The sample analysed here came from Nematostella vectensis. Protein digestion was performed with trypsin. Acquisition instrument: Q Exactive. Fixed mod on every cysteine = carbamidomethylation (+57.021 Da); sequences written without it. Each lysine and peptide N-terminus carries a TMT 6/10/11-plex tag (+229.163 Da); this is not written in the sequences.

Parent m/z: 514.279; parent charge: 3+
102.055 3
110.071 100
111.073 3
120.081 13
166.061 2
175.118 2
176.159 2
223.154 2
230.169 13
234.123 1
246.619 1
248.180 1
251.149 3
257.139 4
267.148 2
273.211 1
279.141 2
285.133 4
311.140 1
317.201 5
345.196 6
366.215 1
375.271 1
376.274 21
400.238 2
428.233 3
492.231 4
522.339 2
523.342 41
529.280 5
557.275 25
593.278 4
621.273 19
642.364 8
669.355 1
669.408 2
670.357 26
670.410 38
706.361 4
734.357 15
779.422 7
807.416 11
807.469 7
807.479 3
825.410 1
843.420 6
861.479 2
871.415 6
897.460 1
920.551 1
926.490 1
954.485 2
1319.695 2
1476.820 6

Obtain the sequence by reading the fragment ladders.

The precursor ion at m/z 514.279 carries charge 3+, so its neutral mass is 1539.815 Da.

y fragments, read from the C-terminus, starting with one water and one proton (19.018):
y1 376.274: +357.256 = K(+229.16)
y2 523.342: +147.068 = F
y3 670.410: +147.068 = F
y4 807.469: +137.059 = H
y5 920.551: +113.082 = L/I
Last y -> MH+ (whole peptide): 620.27 = a stretch of undetermined residues

Starting from a proton (1.007), the b series reads from the N-terminus:
b1 345.196: +344.189 = D with the terminal +229.16
b2 492.231: +147.035 = M(+15.99)
b3 621.273: +129.042 = E
b4 734.357: +113.084 = L/I
b5 871.415: +137.058 = H
What remains between the final b ion and the whole peptide (MH+, less water)? 651.40 = a stretch of undetermined residues

The peptide in the match is DM(+15.99)ELHFFK, at 1539.816 Da by calculation. Telling L from I takes more than these masses.

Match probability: 0.99
Identified fragments:
376.274: y1
523.342: y2
670.410: y3
807.469: y4
920.551: y5
345.196: b1
492.231: b2
621.273: b3
734.357: b4
871.415: b5
428.233: b2-CH4SO
557.275: b3-CH4SO
670.357: b4-CH4SO
807.416: b5-CH4SO
954.485: b6-CH4SO
317.201: a1
593.278: a3
706.361: a4
843.420: a5
223.154: internal LH-CO
251.149: internal LH
257.139: internal HF-CO
285.133: internal HF
102.055: imm(E)
110.071: imm(H)
120.081: imm(F)
230.169: intact tag
111.073: imm(H) M+1